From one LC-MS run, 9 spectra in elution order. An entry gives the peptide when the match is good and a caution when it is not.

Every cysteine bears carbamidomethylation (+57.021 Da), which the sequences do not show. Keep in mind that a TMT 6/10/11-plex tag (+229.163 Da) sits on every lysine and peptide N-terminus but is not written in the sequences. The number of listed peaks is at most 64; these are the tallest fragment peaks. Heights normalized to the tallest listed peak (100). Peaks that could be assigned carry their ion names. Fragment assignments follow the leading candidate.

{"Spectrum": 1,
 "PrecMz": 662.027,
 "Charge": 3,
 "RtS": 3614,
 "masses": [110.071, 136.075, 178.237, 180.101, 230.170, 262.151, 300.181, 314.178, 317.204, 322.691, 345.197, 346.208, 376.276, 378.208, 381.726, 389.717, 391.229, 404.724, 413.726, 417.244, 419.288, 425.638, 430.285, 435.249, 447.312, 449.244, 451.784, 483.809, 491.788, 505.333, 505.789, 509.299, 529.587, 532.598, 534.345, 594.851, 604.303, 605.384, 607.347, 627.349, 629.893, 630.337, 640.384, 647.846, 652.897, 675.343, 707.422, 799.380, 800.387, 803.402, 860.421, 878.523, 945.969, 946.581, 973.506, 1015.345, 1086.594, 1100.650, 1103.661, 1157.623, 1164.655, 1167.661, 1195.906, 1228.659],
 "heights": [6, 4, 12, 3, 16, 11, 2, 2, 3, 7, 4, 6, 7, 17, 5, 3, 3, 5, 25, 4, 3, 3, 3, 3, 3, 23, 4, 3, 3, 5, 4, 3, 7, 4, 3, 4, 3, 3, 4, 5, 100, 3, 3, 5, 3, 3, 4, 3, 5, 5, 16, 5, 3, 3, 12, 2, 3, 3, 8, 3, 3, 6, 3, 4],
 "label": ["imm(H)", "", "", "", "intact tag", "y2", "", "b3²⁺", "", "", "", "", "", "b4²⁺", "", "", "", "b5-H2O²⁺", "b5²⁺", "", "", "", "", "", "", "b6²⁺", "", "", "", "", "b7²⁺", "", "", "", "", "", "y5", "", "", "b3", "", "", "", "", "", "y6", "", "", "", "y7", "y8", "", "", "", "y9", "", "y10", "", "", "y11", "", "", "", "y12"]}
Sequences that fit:
1) LM(ox)HQAALLGQAVQDSR as its M+1 isotope - very strong, 98%
Formula: C81[13C]4H144N25[15N]O26S
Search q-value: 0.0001

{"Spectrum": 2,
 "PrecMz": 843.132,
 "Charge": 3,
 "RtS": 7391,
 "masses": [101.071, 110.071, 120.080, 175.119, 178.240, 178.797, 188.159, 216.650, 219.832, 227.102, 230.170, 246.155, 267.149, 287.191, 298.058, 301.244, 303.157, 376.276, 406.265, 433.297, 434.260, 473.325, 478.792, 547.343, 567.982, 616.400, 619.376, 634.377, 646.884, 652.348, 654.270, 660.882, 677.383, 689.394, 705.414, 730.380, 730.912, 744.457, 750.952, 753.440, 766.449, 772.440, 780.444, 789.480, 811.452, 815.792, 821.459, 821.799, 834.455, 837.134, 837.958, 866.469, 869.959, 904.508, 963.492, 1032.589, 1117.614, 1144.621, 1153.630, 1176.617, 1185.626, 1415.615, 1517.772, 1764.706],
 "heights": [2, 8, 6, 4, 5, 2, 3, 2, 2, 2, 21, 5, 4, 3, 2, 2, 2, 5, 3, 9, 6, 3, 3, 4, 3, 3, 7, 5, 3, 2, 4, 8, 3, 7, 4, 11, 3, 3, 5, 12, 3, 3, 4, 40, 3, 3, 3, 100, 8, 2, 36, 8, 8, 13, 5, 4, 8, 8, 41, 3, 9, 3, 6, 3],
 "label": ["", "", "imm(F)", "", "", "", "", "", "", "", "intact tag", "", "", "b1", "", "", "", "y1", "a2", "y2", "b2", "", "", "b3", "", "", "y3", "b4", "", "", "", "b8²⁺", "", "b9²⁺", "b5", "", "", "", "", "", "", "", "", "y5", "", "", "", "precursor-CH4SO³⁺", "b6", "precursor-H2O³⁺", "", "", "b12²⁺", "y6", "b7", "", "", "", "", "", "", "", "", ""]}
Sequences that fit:
1) GFLSAEEKGM(ox)VN(deam)GLWGK - strong, 90%
Formula: C106[13C]12H186N23[15N]3O32S

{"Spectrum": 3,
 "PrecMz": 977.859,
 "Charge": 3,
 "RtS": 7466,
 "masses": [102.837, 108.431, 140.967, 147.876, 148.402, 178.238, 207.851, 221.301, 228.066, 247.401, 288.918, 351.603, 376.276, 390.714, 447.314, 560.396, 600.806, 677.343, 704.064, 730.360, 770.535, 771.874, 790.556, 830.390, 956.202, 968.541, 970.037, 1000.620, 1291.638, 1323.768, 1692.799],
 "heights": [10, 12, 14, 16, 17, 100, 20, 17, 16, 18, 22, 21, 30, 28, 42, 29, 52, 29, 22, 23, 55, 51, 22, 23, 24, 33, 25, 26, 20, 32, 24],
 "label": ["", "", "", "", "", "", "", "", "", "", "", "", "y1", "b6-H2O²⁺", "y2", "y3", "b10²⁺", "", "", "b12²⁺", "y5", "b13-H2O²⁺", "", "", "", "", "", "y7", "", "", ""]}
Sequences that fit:
1) SGISHSVTSDMQTIEQETPIIAK as its M+1 isotope - strong, 90%
Formula: C120[13C]8H214N30[15N]2O43S
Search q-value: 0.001

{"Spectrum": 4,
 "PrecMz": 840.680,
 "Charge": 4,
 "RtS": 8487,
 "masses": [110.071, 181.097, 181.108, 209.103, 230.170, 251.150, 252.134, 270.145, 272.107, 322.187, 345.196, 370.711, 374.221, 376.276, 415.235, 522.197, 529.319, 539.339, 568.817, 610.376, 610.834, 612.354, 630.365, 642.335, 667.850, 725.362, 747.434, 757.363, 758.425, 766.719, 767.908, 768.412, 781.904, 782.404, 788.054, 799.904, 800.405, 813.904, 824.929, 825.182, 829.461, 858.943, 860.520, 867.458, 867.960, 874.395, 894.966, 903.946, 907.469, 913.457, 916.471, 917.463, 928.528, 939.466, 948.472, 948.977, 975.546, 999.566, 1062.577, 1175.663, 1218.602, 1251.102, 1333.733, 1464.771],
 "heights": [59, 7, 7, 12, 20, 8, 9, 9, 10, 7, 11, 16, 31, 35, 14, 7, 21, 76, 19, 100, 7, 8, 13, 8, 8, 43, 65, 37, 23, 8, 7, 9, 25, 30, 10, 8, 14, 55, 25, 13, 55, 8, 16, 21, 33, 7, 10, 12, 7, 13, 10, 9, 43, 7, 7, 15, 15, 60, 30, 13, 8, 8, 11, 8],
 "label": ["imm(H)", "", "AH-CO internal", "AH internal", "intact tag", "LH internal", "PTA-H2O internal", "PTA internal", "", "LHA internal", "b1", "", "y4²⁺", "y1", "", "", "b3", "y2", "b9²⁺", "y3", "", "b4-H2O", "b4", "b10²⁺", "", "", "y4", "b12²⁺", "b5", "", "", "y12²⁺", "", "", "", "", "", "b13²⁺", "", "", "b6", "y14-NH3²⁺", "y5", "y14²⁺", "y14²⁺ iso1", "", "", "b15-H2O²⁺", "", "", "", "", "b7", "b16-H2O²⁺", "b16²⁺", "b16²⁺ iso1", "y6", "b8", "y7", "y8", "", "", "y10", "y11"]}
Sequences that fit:
1) DALTQAVAHM(ox)DDLPTAMSALSDLHAYK - very strong, 99%
Formula: C140[13C]8H237N35[15N]2O47S2
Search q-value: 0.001

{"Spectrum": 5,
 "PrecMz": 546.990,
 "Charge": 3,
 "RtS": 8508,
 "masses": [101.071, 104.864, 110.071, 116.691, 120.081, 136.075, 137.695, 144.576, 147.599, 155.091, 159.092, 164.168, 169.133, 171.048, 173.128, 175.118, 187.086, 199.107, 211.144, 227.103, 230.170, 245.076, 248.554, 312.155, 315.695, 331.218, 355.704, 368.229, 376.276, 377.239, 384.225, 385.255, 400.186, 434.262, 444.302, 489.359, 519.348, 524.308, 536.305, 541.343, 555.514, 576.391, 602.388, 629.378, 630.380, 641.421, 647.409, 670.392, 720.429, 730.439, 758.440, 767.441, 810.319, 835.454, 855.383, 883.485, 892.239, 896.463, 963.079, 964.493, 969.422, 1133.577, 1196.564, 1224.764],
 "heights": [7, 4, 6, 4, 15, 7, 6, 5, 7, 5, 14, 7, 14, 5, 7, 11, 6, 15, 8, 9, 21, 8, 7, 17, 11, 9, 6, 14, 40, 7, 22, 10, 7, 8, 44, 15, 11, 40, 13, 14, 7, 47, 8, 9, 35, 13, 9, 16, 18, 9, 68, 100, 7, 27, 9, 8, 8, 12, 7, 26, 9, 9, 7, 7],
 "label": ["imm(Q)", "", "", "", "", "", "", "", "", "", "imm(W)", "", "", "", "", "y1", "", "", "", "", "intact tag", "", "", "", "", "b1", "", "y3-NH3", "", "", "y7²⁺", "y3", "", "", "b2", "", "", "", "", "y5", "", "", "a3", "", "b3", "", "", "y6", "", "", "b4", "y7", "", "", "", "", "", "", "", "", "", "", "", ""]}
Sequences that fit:
1) TLWQIPEGVPLR as its M+1 isotope - very strong, 99%
Formula: C74[13C]4H125N18[15N]O19
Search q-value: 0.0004

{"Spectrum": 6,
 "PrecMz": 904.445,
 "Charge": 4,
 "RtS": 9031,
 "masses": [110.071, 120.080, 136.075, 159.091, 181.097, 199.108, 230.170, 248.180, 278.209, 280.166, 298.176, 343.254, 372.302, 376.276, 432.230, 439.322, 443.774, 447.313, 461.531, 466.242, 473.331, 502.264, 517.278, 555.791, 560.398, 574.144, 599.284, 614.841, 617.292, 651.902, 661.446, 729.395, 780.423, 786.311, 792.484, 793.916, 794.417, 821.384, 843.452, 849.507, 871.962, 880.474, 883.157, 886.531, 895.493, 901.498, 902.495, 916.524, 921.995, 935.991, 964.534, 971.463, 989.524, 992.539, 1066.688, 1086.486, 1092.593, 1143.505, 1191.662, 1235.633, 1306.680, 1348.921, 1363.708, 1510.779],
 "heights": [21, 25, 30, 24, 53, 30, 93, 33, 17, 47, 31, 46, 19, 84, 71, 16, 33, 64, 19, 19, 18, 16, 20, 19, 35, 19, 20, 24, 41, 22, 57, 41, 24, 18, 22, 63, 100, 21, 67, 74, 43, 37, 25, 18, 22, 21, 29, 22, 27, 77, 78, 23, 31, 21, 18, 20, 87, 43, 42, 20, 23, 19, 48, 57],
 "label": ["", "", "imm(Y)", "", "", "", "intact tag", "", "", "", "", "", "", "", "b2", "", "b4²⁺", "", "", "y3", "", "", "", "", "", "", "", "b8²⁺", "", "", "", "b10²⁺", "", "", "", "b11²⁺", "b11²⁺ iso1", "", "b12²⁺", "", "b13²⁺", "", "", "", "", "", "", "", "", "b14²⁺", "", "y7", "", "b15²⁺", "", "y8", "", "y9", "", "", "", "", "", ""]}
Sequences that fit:
1) SDPKPGGMTQEVGQLLQDMGDDVYQQYR as its M+1 isotope - moderate, 70%
2) SDPKPGGMTQEVGQLLQ(deam)DMGDDVYQQYR - very weak, 20%
Deamidation and a 13C precursor both add about 1 Da.

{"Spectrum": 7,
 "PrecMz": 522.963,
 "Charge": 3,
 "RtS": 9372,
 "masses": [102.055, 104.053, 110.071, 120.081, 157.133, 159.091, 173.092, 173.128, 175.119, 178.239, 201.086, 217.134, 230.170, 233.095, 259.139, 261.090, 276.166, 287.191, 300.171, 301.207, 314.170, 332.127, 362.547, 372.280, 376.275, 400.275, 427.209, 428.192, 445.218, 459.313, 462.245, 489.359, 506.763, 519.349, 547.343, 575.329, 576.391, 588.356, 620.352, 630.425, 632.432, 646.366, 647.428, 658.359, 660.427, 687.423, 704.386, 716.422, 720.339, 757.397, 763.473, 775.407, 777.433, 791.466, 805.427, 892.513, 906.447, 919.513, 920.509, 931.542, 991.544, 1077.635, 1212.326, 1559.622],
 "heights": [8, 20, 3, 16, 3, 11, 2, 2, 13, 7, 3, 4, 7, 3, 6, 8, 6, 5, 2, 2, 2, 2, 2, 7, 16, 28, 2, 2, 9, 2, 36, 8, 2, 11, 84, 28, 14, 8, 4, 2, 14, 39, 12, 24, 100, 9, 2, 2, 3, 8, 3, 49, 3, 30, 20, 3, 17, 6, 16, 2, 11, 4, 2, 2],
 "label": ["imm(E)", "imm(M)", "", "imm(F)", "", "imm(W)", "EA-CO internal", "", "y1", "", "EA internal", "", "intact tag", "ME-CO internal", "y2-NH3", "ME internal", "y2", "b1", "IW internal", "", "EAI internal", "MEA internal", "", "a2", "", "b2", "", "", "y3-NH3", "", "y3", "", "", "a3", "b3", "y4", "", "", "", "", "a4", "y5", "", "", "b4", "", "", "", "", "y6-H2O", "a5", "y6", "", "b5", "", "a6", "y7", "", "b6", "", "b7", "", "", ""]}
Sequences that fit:
1) GLFLMEAIWTR as its M+1 isotope - very strong, 99%
Formula: C71[13C]4H117N16[15N]O17S
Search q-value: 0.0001

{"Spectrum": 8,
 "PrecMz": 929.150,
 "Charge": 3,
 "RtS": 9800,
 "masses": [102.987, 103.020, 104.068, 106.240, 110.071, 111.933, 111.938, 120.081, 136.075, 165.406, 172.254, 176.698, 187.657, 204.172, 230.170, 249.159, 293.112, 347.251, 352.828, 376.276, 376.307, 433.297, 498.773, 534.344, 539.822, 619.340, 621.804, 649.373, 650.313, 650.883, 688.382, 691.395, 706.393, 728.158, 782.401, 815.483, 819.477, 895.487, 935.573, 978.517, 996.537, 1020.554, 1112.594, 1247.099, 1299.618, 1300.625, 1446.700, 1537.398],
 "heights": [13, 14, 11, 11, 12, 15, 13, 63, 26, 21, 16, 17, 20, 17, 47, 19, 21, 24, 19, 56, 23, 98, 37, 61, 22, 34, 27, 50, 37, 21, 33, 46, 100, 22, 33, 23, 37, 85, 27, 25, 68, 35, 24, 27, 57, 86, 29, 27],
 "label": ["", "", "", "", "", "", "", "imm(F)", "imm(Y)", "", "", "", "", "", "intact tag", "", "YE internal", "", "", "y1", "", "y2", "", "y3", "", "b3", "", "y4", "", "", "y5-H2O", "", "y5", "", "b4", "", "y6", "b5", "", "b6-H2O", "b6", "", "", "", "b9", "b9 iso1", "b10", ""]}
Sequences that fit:
1) FQNYLTMDGFLLYELGDTGK as its M+2 isotope - very strong, 99%
Formula: C123[13C]8H197N25[15N]2O37S
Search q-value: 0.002

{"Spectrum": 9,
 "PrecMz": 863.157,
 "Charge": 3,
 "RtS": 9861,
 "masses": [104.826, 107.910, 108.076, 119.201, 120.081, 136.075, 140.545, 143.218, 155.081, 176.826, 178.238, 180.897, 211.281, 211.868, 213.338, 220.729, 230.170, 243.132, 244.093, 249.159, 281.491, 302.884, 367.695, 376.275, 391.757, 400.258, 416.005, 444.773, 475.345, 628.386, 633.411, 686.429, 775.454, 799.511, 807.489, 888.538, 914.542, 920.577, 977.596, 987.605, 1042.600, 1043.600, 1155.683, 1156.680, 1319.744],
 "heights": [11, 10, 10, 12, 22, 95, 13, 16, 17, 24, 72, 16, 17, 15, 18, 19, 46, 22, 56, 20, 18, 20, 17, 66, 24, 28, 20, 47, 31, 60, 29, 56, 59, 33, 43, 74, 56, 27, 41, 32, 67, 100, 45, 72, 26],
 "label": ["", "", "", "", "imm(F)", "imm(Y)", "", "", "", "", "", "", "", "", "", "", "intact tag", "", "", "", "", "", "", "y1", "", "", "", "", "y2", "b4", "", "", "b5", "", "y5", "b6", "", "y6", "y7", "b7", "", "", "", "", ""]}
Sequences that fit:
1) ADIVFLVDGSYSIGIANFVK as its M+1 isotope - strong, 90%
Formula: C116[13C]8H194N24[15N]2O33
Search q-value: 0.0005

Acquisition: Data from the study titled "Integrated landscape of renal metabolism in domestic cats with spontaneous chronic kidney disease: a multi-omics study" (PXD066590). The sample was sourced from Felis catus. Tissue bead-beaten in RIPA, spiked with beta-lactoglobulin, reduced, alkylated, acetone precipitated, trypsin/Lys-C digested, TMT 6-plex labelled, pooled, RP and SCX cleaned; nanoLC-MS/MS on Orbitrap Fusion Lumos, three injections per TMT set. Conditions of this sample: material: kidney medulla. Cleaved with trypsin. These spectra were measured on Orbitrap Fusion Lumos.